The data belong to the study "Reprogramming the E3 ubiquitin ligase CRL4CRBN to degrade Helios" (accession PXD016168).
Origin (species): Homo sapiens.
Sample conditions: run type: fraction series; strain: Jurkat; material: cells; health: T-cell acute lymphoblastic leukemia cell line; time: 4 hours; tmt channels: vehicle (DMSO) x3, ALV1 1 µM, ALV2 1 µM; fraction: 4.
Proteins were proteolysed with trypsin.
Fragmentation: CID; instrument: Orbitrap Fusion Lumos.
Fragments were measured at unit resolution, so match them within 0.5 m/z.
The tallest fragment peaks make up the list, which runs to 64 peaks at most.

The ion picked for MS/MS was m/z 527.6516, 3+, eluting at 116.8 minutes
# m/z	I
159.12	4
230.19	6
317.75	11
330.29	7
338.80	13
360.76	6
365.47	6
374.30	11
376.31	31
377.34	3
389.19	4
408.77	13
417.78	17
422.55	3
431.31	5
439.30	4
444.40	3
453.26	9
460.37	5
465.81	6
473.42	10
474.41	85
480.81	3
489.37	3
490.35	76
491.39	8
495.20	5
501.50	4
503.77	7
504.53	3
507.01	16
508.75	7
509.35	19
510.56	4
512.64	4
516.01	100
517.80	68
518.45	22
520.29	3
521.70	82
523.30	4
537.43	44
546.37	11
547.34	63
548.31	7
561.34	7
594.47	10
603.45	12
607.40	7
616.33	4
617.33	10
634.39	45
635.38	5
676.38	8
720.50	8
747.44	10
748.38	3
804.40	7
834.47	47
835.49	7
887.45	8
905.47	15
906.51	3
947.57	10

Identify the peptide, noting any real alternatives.
[TMT6plex]-LTYLNLSGNK[TMT6plex]
ID confidence: 99%
Not ruled out: -

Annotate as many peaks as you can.
y4^2: 317.75
y5^2: 374.30
y1: 376.31
y1 M+1: 377.34
b5-H2O^2: 408.77
b5^2: 417.78
y6^2: 431.31
b2: 444.40
b6^2: 474.41
y2: 490.35
y2 M+1: 491.39
b7^2: 517.80
precursor-H2O^3: 521.70
b8-H2O^2: 537.43
b8^2: 546.37
y3: 547.34
y3 M+1: 548.31
b9-H2O^2: 594.47
b9^2: 603.45
b3: 607.40
y4-H2O: 616.33
y4-NH3: 617.33
y4: 634.39
y4 M+1: 635.38
b4: 720.50
y5: 747.44
y5 M+1: 748.38
b5: 834.47
b5 M+1: 835.49
b6: 947.57